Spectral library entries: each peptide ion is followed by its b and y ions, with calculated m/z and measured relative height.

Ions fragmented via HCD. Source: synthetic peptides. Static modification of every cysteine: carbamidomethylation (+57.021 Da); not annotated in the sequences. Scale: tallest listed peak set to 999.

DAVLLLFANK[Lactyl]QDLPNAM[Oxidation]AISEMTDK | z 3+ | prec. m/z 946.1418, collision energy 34
147.1128, 263 y(1)
187.0713, 332 b(2)
262.1397, 75 y(2)
286.1397, 999 b(3)
363.1874, 99 y(3)
399.2238, 698 b(4)
494.2279, 96 y(4)
512.3079, 630 b(5)
623.2705, 107 y(5)
625.3920, 122 b(6)
662.2996, 360 y(12)++
710.3026, 278 y(6)
776.3551, 168 y(14)++
823.3866, 210 y(7)
843.4974, 99 b(8)
894.4237, 266 y(8)
1041.4591, 254 y(9)
1112.4962, 195 y(10)
1157.6565, 178 b(10)
1323.5919, 786 y(12)

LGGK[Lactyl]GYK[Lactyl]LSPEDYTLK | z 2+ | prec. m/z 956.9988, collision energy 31
147.1128, 258 y(1)
171.1128, 117 b(2)
228.1343, 80 b(3)
260.1969, 172 y(2)
361.2445, 246 y(3)
428.2504, 320 b(4)
485.2718, 117 b(5)
524.3079, 242 y(4)
633.3348, 52 y(10)++
639.3348, 194 y(5)
648.3351, 186 b(6)
714.8665, 5 y(11)++
768.3774, 32 y(6)
843.4352, 17 y(13)++
848.4512, 156 b(7)
865.4302, 772 y(7)
871.9460, 19 y(14)++
900.4567, 20 y(15)++
952.4622, 999 y(8)
961.5353, 74 b(8)
1048.5674, 74 b(9)
1065.5463, 576 y(9)
1265.6624, 409 y(10)
1389.6897, 38 b(12)
1428.7257, 107 y(11)
1485.7472, 352 y(12)
1552.7529, 10 b(13)
1799.9061, 7 y(15)

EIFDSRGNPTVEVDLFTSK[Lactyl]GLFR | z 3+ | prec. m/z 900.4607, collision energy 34
175.1190, 284 y(1)
243.1339, 170 b(2)
322.1874, 242 y(2)
390.2024, 16 b(3)
435.2714, 97 y(3)
460.2170, 34 b(8)++
492.2929, 485 y(4)
505.2293, 21 b(4)
514.2822, 12 y(8)++
559.2673, 88 b(10)++
608.8015, 36 b(11)++
673.3228, 97 b(12)++
692.4090, 252 y(5)
722.8570, 16 b(13)++
748.3624, 41 b(6)
779.4410, 568 y(6)
780.3704, 39 b(14)++
805.3839, 30 b(7)
880.4887, 997 y(7)
919.4268, 507 b(8)
1016.4796, 15 b(9)
1027.5571, 999 y(8)
1098.0764, 62 y(19)++
1117.5272, 196 b(10)
1140.6411, 351 y(9)
1155.5898, 58 y(20)++
1189.5974, 68 b(21)++
1216.5957, 304 b(11)
1229.1240, 80 y(21)++
1255.6681, 639 y(10)
1345.6383, 301 b(12)
1354.7366, 214 y(11)
1444.7067, 57 b(13)
1483.7792, 214 y(12)
1559.7336, 241 b(14)
1582.8475, 65 y(13)
1672.8177, 50 b(15)
1819.8861, 25 b(16)

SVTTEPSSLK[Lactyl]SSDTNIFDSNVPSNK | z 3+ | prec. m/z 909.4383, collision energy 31
147.1128, 54 y(1)
187.1077, 251 b(2)
261.1557, 112 y(2)
288.1554, 127 b(3)
348.1878, 73 y(3)
389.2031, 16 b(4)
445.2405, 999 y(4)
518.2457, 56 b(5)
544.3090, 66 y(5)
595.3010, 9 b(11)++
615.2985, 29 b(6)
658.3519, 38 y(6)
668.3306, 19 y(12)++
745.3839, 104 y(7)
769.3601, 4 y(14)++
789.3625, 6 b(8)
803.8758, 26 b(15)++
860.4108, 150 y(8)
860.4178, 150 b(16)++
902.4465, 55 b(9)
991.4655, 4 b(18)++
1007.4792, 330 y(9)
1056.5082, 1 y(19)++
1102.5626, 31 b(10)
1105.0345, 4 y(20)++
1120.5634, 32 y(10)
1141.5371, 56 b(21)++
1189.5947, 3 b(11)
1234.6062, 30 y(11)
1320.1378, 6 y(24)++
1335.6539, 39 y(12)
1450.6809, 6 y(13)
1537.7129, 35 y(14)
1606.7443, 9 b(15)
1624.7449, 27 y(15)
1824.8610, 6 y(16)

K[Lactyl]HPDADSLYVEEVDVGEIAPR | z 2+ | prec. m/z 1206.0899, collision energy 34
175.1190, 25 y(1)
272.1717, 42 y(2)
338.1823, 999 b(2)
343.2088, 35 y(3)
435.2350, 9 b(3)
456.2929, 54 y(4)
550.2620, 34 b(4)
585.3355, 11 y(5)
621.2991, 15 b(5)
642.3569, 58 y(6)
736.3260, 39 b(6)
741.4254, 251 y(7)
823.3581, 20 b(7)
856.4523, 57 y(8)
936.4421, 24 b(8)
955.5208, 53 y(9)
1037.5024, 11 y(19)++
1084.5634, 89 y(10)
1099.5055, 36 b(9)
1106.0319, 34 y(20)++
1198.5739, 22 b(10)
1213.6060, 142 y(11)
1312.6743, 121 y(12)
1327.6165, 18 b(11)
1456.6591, 12 b(12)
1475.7377, 155 y(13)
1588.8217, 44 y(14)
1670.7544, 13 b(14)
1675.8538, 128 y(15)
1790.8807, 41 y(16)
1861.9178, 66 y(17)
1976.9447, 19 y(18)

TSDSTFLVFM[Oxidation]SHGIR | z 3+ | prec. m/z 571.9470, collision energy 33
175.1190, 999 y(1)
189.0870, 322 b(2)
288.2030, 124 y(2)
304.1139, 157 b(3)
345.2245, 167 y(3)
358.6790, 69 y(6)++
432.2133, 212 y(7)++
481.7475, 285 y(8)++
482.2834, 140 y(4)
538.2895, 106 y(9)++
569.3154, 272 y(5)
611.8237, 153 y(10)++
705.8635, 99 y(12)++
716.3508, 229 y(6)
863.4193, 693 y(7)
962.4877, 460 y(8)
1075.5717, 204 y(9)
1222.6401, 97 y(10)

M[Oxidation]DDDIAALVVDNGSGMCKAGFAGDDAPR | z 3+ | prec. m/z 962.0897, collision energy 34
175.1190, 54 y(1)
272.1717, 294 y(2)
343.2088, 411 y(3)
458.2358, 240 y(4)
573.2627, 57 y(5)
630.2842, 451 y(6)
698.3109, 8 y(13)++
701.3213, 497 y(7)
848.3897, 232 y(8)
905.4112, 999 y(9)
960.4343, 7 b(9)
976.4483, 661 y(10)
1395.6144, 63 y(13)

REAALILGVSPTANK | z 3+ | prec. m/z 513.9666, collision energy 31
131.0815, 43 y(2)++
147.1128, 411 y(1)
261.1557, 179 y(2)
265.6503, 153 y(5)++
309.1663, 141 y(6)++
327.7003, 66 b(6)++
332.1928, 108 y(3)
357.1881, 253 b(3)
384.2423, 121 b(7)++
412.7531, 93 b(8)++
428.2252, 295 b(4)
443.7533, 10 y(9)++
530.2933, 698 y(5)
541.3093, 999 b(5)
617.3253, 659 y(6)
640.3721, 15 b(13)++
697.3936, 8 b(14)++
716.3937, 166 y(7)
767.4774, 147 b(7)
773.4152, 770 y(8)
824.4988, 532 b(8)
886.4993, 263 y(9)
923.5673, 54 b(9)
999.5833, 8 y(10)
1010.5993, 6 b(10)

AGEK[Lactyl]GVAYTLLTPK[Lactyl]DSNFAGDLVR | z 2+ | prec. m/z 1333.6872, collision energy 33
175.1190, 303 y(1)
387.2714, 382 y(3)
515.2460, 194 b(5)
614.3144, 185 b(6)
685.3515, 125 b(7)
978.5003, 369 y(9)
1293.6433, 122 y(11)
1390.6962, 999 y(12)
1491.7438, 320 y(13)
1604.8279, 241 y(14)

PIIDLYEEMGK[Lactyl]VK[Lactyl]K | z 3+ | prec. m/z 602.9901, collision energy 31
147.1128, 618 y(1)
211.1441, 456 b(2)
323.7103, 42 y(4)++
324.2282, 141 b(3)
347.2289, 485 y(2)
352.2211, 285 y(5)++
439.2551, 999 b(4)
446.2973, 814 y(3)
552.3392, 373 b(5)
646.4134, 385 y(4)
703.4349, 843 y(5)
715.4025, 362 b(6)
834.4753, 474 y(6)
844.4451, 182 b(7)
963.5179, 256 y(7)
973.4877, 237 b(8)
1092.5605, 39 y(8)
1104.5282, 24 b(9)
1361.6658, 9 b(11)
1460.7341, 9 b(12)

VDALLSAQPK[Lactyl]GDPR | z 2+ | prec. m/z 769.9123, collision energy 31
175.1190, 54 y(1)
215.1026, 120 b(2)
272.1717, 999 y(2)
286.1397, 379 b(3)
399.2238, 156 b(4)
444.2201, 18 y(4)
512.3079, 24 b(5)
599.3399, 25 b(6)
634.3301, 12 b(12)++
644.3362, 6 y(5)
670.3770, 8 b(7)
741.3890, 298 y(6)
798.4356, 18 b(8)
869.4476, 87 y(7)
940.4847, 110 y(8)
1027.5167, 290 y(9)
1095.6045, 1 b(10)
1140.6007, 117 y(10)
1253.6848, 13 y(11)
1324.7219, 8 y(12)
1439.7489, 5 y(13)

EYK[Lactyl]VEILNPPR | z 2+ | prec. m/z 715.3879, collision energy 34
175.1190, 999 y(1)
272.1717, 236 y(2)
369.2245, 946 y(3)
483.2674, 392 y(4)
493.2293, 653 b(3)
596.3515, 563 y(5)
709.4355, 470 y(6)
838.4781, 976 y(7)
937.5466, 843 y(8)